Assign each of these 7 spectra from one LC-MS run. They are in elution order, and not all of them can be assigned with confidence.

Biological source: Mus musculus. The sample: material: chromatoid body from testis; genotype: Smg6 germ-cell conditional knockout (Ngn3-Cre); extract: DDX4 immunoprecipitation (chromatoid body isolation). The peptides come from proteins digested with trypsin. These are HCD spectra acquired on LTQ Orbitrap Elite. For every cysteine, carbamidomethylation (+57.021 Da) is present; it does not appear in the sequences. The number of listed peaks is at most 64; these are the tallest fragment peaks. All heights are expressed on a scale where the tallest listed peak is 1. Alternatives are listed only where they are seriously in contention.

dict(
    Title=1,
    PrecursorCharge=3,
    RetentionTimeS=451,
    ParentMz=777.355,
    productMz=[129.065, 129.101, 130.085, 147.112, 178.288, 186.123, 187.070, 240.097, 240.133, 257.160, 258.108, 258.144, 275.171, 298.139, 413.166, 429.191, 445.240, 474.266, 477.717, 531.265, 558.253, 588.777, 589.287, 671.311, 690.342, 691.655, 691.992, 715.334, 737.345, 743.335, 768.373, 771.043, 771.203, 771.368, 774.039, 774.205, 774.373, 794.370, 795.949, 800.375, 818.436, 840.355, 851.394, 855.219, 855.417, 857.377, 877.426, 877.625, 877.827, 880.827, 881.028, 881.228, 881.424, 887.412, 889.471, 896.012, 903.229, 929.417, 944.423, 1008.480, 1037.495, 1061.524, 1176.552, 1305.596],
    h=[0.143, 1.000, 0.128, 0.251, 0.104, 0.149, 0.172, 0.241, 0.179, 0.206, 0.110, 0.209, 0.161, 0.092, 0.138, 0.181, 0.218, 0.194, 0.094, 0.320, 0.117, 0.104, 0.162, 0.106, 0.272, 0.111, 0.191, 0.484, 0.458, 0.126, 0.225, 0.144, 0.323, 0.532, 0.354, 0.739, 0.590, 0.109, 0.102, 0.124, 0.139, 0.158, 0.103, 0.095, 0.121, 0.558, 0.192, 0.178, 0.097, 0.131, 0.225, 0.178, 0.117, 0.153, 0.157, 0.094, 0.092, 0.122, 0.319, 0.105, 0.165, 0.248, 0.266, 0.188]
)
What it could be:
  ADAGKDANNPAENGDAKTDQAQK selected as M+1 (0.90)
Ions assigned:
- 129.101: y1-H2O
- 857.377: b9
- 715.334: a8
- 531.265: y10++
- 690.342: y6
- 147.112: y1
- 1061.524: y10
- 240.097: b3-H2O
- 445.240: y8++
- 258.144: y2-NH3
- 257.160: y2-H2O
- 474.266: y4
- 429.191: b9++
- 187.070: b2
- 275.171: y2
- 840.355: b9-NH3
- 889.471: y8
- 818.436: y7
- 130.085: y1-NH3
- 743.335: b8
- 558.253: b6
- 258.108: b3
- 477.717: b10++
- 298.139: int PAE

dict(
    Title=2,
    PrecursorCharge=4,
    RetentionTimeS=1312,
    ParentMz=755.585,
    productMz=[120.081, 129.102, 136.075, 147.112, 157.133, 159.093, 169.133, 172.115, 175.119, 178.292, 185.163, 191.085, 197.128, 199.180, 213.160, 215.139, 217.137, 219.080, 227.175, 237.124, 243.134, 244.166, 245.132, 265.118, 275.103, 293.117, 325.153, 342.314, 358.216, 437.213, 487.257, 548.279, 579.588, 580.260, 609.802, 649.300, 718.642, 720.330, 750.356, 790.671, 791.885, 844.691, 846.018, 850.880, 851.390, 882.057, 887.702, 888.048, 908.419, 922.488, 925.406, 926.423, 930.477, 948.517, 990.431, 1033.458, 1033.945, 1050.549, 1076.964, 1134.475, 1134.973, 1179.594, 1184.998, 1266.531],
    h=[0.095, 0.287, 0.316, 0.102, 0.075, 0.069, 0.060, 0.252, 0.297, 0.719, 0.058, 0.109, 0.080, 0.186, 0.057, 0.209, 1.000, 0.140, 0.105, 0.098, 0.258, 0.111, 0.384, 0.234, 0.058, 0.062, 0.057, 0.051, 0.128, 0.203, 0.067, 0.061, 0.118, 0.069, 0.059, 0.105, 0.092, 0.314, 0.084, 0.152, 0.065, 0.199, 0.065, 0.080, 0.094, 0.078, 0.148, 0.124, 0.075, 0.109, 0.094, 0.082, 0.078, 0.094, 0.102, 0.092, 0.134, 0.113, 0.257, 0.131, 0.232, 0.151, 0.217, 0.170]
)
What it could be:
  MLLEYTDSSYDEKRYTMGDAPDFDR selected as M+1 (0.99)
Ions assigned:
- 217.137: a2
- 245.132: b2
- 136.075: Y immonium
- 720.330: y6
- 175.119: y1
- 243.134: int LE
- 1076.964: y18++
- 265.118: int YT
- 1134.973: y19++ isotope
- 1184.998: y20++
- 215.139: int LE-CO
- 437.213: y3
- 844.691: y21+++
- 199.180: int LL-CO
- 1266.531: y21++
- 790.671: b20+++
- 887.702: y22+++
- 1134.475: y19++
- 358.216: b3
- 227.175: int LL
- 649.300: y5
- 237.124: int YT-CO
- 120.081: F immonium
- 925.406: y23+++
- 1033.458: y17++
- 850.880: y14++
- 487.257: b4
- 325.153: y5++

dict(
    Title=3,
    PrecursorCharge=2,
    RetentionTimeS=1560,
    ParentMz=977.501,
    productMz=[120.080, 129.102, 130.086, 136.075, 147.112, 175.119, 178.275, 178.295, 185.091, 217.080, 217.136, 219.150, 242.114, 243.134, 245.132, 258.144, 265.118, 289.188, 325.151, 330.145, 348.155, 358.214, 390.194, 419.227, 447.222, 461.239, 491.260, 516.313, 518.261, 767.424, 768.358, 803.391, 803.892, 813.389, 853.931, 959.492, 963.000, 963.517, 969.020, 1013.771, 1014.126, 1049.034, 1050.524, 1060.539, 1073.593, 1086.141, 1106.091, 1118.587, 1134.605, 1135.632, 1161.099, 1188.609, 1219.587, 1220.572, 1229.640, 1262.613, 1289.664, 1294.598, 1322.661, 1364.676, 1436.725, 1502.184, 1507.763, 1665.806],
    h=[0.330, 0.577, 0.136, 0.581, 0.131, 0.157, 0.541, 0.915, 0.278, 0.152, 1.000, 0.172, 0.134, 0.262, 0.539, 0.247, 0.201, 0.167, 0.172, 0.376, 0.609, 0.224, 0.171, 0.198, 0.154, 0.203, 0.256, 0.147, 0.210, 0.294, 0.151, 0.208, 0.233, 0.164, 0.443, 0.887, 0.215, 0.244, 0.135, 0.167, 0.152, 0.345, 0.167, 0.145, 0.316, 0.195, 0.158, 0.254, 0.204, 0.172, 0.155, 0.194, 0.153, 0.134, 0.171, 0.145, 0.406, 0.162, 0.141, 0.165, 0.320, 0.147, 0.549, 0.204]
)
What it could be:
  PSYVAFTDTERLIGDAAK (0.99)
Ions assigned:
- 348.155: b3
- 136.075: Y immonium
- 129.102: y1-H2O
- 1507.763: y14
- 1289.664: y12
- 330.145: b3-H2O
- 120.080: F immonium
- 1436.725: y13
- 1073.593: y10
- 185.091: b2
- 518.261: b5
- 1665.806: b15
- 461.239: y5
- 419.227: a4
- 1188.609: y11
- 289.188: y3
- 447.222: b4
- 130.086: y1-NH3
- 147.112: y1

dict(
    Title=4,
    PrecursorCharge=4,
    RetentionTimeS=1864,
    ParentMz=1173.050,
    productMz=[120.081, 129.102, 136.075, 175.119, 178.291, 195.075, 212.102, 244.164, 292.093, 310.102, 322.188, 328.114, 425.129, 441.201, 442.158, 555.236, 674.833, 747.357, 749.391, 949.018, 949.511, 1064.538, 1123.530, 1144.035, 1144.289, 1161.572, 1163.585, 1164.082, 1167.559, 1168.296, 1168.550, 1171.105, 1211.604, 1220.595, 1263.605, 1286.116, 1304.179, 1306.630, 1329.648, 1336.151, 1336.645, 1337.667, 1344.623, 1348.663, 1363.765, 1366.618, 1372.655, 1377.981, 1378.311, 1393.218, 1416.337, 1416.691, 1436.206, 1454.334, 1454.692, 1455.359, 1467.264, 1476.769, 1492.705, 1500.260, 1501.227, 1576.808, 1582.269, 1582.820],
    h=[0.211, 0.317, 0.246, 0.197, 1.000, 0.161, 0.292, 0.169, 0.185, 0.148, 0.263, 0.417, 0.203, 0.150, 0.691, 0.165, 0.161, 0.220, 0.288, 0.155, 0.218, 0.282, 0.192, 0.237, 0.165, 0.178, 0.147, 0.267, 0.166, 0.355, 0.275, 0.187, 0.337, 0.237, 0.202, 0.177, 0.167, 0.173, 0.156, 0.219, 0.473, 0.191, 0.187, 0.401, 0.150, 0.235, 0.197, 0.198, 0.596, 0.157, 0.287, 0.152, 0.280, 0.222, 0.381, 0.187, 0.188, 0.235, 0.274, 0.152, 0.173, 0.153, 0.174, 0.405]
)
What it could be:
  NPDDITNEEYGEFYKSLTNDWEEHLAVKHFSVEGQLEFR selected as M+3 (0.70)
  NPDDITN[Deamidated]EEYGEFYKSLTNDWEEHLAVKHFSVEGQLEFR selected as M+2 (0.10)
  NPDDITNEEYGEFYKSLTN[Deamidated]DWEEHLAVKHFSVEGQLEFR selected as M+2 (0.05)
The extra dalton could be deamidation or an isotope peak.
Ions assigned (best match):
- 442.158: b4
- 1378.311: y34+++ isotope
- 1336.645: y22++ isotope
- 328.114: int PDD
- 1348.663: y11
- 1211.604: y10
- 212.102: b2
- 749.391: y6
- 1064.538: y9
- 1436.206: y24++
- 322.188: y2
- 136.075: Y immonium
- 1476.769: y12
- 1336.151: y22++
- 120.081: F immonium
- 425.129: b4-NH3
- 1377.981: y34+++
- 175.119: y1
- 1171.105: y19++
- 555.236: b5
- 195.075: b2-NH3
- 674.833: y11++
- 949.018: y16++
- 1500.260: y25++
- 441.201: int PDDI
- 310.102: b3-NH3

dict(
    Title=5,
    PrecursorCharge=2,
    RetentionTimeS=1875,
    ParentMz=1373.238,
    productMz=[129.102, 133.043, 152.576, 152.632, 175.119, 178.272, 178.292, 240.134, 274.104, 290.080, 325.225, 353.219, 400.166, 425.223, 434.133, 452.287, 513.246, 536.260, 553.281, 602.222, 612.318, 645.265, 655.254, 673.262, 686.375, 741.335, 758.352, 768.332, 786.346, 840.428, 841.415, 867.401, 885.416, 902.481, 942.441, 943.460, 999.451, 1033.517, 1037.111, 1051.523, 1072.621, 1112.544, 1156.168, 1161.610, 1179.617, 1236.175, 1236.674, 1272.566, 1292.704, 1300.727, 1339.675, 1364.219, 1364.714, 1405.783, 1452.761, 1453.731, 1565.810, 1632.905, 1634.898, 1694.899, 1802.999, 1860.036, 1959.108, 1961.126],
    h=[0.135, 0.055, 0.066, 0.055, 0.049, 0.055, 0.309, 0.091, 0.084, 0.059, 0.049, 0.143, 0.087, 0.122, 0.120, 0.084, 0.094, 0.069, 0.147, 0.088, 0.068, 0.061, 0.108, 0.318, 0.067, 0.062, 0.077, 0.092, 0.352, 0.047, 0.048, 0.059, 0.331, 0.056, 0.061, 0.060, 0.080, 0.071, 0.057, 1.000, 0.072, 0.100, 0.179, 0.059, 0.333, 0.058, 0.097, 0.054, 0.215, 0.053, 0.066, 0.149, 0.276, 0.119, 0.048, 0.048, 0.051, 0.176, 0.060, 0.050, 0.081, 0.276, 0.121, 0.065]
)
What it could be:
  SGECPAALVGGINLLLKPNTSVQFMK selected as M+1 (0.90)
Ions assigned:
- 1051.523: y9
- 786.346: b8
- 1179.617: y10
- 885.416: b9
- 673.262: b7
- 1860.036: y17
- 1364.714: precursor-NH3++ isotope
- 1292.704: y11
- 1156.168: y22++
- 1632.905: y14
- 1364.219: precursor-NH3++
- 553.281: y4
- 353.219: int PAAL
- 129.102: y1-H2O
- 425.223: y3
- 1959.108: y18
- 434.133: b4
- 1405.783: y12
- 655.254: b7-H2O
- 1112.544: b12
- 1236.674: y23++ isotope
- 768.332: b8-H2O
- 240.134: int PAA
- 602.222: b6
- 400.166: int CPAA
- 452.287: int PAALV
- 274.104: b3
- 1802.999: y16
- 999.451: b11
- 758.352: a8
- 1033.517: y9-H2O
- 536.260: y4-NH3
- 1339.675: b14
- 942.441: b10
- 645.265: a7
- 867.401: b9-H2O
- 1161.610: y10-H2O
- 290.080: int EC
- 1236.175: y23++
- 133.043: C(cam) immonium
- 1565.810: b16
- 1452.761: b15
- 840.428: y7

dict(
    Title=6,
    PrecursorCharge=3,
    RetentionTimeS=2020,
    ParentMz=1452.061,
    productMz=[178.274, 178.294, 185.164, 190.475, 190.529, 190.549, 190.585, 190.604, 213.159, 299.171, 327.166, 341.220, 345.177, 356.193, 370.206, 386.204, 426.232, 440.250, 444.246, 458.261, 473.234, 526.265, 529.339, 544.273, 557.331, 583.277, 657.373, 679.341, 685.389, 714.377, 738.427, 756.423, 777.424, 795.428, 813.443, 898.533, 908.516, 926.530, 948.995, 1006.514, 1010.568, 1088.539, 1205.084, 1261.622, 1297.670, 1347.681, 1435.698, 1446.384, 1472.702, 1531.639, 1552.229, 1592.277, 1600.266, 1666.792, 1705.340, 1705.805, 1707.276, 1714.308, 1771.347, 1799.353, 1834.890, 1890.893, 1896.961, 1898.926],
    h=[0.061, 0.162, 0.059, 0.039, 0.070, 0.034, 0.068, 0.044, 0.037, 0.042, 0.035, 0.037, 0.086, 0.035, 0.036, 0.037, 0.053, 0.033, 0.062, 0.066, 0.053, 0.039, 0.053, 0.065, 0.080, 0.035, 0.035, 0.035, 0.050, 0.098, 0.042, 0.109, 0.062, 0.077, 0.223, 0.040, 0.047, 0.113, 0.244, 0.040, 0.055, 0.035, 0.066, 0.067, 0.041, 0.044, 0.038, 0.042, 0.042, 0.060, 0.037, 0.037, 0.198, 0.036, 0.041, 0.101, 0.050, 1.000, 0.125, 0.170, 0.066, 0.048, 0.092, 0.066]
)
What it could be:
  VISTGVQAGIPMPCFTTALSFYDGYRHEMLPANLIQAQR selected as M+1 (0.90)
Ions assigned:
- 1714.308: y29++
- 948.995: y16++
- 813.443: b9
- 1600.266: y27++
- 1799.353: y31++
- 926.530: b10
- 756.423: b8
- 1705.805: y29-NH3++
- 1896.961: y16
- 345.177: int STGV
- 557.331: b6
- 795.428: b9-H2O
- 1261.622: y21++
- 1898.926: y33++
- 458.261: b5
- 1834.890: y32++
- 1205.084: y20++
- 185.164: a2
- 1010.568: y9
- 685.389: b7
- 908.516: b10-H2O
- 1347.681: y23++
- 738.427: b8-H2O
- 299.171: int VQA
- 1705.340: y29-H2O++
- 1006.514: y17++
- 898.533: a10
- 386.204: int TGVQ
- 213.159: b2
- 341.220: int NLI
- 370.206: int QAGI
- 356.193: int GVQA
- 440.250: b5-H2O

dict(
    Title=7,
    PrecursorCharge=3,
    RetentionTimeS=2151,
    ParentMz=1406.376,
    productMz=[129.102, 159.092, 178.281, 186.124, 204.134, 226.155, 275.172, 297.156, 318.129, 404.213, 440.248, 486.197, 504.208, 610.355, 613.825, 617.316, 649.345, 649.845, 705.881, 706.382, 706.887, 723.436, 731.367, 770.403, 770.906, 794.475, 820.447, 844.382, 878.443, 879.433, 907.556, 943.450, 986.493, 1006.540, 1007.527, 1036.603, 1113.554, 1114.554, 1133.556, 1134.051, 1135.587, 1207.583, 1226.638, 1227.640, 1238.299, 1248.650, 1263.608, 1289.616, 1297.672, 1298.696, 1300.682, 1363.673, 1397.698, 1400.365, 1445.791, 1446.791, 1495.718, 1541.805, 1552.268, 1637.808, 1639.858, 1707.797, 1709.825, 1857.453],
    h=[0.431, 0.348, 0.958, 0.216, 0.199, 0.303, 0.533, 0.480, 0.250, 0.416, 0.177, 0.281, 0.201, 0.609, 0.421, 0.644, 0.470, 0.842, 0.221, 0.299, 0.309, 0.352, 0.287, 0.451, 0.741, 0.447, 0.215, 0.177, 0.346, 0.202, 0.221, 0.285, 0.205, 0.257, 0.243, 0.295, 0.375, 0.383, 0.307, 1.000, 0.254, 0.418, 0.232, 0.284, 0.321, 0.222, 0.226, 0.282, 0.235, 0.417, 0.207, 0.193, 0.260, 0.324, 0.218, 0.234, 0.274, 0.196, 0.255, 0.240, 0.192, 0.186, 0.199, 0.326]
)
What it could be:
  TDTWPKDVGILALEVYFPAQYVDQTDLEKFNNVEAGK selected as M+3 (0.98)
Ions assigned:
- 1134.051: y20++ isotope
- 649.845: b12++ isotope
- 770.906: b14++ isotope
- 617.316: y6
- 610.355: int PKDVGI
- 275.172: y3
- 297.156: int PAQ
- 649.345: b12++
- 770.403: b14++
- 129.102: y1-H2O
- 613.825: b11++
- 404.213: y4
- 1114.554: b20-NH3++
- 1113.554: b10
- 159.092: W immonium
- 878.443: y8
- 706.887: b13++ 2nd isotope
- 1133.556: y20++
- 706.382: b13++ isotope
- 731.367: y7
- 943.450: b8
- 1227.640: b11 isotope
- 486.197: b4-H2O
- 1006.540: y9
- 1135.587: y10
- 318.129: b3
- 1297.672: b12
- 1226.638: b11
- 1248.650: y11
- 705.881: b13++
- 186.124: y2-H2O
- 504.208: b4
- 204.134: y2
- 1363.673: y12
- 1707.797: y15
- 844.382: b7
- 440.248: int PKDV